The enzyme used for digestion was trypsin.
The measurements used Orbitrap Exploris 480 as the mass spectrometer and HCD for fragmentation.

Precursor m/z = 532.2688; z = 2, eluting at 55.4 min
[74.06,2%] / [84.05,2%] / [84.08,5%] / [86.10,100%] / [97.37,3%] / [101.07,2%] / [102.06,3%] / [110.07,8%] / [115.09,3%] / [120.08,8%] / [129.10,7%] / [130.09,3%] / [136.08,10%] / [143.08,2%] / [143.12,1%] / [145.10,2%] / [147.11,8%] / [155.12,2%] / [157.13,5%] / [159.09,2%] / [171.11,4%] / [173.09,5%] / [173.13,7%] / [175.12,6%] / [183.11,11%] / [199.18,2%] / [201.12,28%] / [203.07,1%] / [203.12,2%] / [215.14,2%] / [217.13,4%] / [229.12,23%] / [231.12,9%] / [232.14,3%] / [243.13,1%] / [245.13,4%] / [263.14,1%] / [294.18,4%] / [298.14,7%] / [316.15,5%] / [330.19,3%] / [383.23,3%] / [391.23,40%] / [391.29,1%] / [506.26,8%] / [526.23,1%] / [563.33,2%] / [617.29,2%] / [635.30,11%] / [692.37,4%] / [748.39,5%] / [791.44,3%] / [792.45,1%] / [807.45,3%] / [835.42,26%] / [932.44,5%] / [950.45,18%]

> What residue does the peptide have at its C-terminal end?
That is lysine (K).

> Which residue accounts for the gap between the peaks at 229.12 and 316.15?
Delta = 87.03; match: serine (S) (residue mass 87.03).

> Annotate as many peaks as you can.
y1+ 147.11
y2+ 294.18
y3+ 391.23
y4+ 506.26
y5+ 635.30
y6+ 748.39
y7+ 835.42
y8+ 950.45
b2+ 229.12
b3+ 316.15
y1-H2O+ 129.10
y1-NH3+ 130.09
y5-H2O+ 617.29
y8-H2O+ 932.44
b3-H2O+ 298.14
a2+ 201.12
DS internal 203.07
LE-CO internal 215.14
PF-CO internal 217.13
LE internal 243.13
PF internal 245.13
imm(E-H2O) 84.05
imm(K-NH3) 84.08
imm(L/I) 86.10
imm(E) 102.06
imm(F) 120.08

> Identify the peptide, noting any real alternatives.
LDSLEDPFK
P(correct): 0.99